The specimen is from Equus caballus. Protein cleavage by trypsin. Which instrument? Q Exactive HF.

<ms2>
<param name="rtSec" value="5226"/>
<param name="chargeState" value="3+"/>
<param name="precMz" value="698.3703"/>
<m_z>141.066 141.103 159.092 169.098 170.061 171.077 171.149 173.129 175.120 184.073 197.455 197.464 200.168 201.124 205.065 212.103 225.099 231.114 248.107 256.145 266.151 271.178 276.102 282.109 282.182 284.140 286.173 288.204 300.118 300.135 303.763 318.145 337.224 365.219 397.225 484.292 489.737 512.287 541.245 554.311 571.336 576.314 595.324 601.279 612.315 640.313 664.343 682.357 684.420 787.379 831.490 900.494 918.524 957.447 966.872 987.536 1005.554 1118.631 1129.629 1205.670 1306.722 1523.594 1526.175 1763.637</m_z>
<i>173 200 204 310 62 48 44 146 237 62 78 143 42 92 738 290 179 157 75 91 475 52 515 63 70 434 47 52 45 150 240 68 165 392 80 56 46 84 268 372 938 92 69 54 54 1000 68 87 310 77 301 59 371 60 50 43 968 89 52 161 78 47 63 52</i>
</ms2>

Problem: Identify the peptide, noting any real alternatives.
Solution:
1. M[Oxidation]GAPPAVFTSISSFLPWIR (prob. 99%)

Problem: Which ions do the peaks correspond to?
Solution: 141.07 = b2-CH4SO; 141.10 = internal-AP-CO; 159.09 = imm. W; 169.10 = internal-AP; 173.13 = internal-SI-CO; 175.12 = y1; 201.12 = internal-SI; 205.07 = b2; 212.10 = b3-CH4SO; 248.11 = a3; 256.15 = internal-PW-CO; 266.15 = internal-APP; 271.18 = y2-NH3; 276.10 = b3; 284.14 = internal-PW; 286.17 = y4(2+); 288.20 = y2; 365.22 = internal-PPAV; 397.23 = internal-LPW; 512.29 = internal-PPAVF; 541.25 = b6; 554.31 = y4-NH3; 571.34 = y4; 576.31 = b7-CH4SO; 612.32 = a7; 640.31 = b7; 684.42 = y5; 787.38 = b8; 831.49 = y6; 918.52 = y7; 957.45 = b10-H2O; 987.54 = y8-H2O; 1005.55 = y8; 1118.63 = y9; 1205.67 = y10; 1306.72 = y11

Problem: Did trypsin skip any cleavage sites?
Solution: No missed sites.

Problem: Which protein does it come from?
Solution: Cathepsin G (CTSG, A0A5F5PKL6), residues 221 to 239.